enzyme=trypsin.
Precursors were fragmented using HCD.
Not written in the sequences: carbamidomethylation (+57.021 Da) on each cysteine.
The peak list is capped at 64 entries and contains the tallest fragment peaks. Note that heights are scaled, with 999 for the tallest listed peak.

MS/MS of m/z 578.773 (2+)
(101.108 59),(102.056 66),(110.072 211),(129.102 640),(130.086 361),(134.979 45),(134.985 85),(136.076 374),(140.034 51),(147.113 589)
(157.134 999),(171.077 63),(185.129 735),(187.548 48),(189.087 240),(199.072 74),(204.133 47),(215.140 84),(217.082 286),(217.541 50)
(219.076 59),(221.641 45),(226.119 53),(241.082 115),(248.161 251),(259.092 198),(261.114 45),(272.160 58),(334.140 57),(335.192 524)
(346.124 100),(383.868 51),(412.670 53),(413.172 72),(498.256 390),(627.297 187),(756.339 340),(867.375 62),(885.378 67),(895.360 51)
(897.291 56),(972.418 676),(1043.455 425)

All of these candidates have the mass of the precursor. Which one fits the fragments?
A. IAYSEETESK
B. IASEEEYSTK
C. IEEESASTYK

B (IASEEEYSTK).

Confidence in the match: 99%
Assigned peaks:
- a2, 157.134
- b2, 185.129
- y8, 972.418
- y1-H2O, 129.102
- y1, 147.113
- y3, 335.192
- y9, 1043.455
- y4, 498.256
- Y immonium, 136.076
- y1-NH3, 130.086
- y6, 756.339
- SE internal, 217.082
- y2, 248.161
- ST internal, 189.087
- EE internal, 259.092
- y5, 627.297
- EE-H2O internal, 241.082
- SEE internal, 346.124
- SE-H2O internal, 199.072
- y7, 885.378
- E immonium, 102.056
- ST-H2O internal, 171.077
- y7-H2O, 867.375
- K immonium, 101.108
- b3, 272.160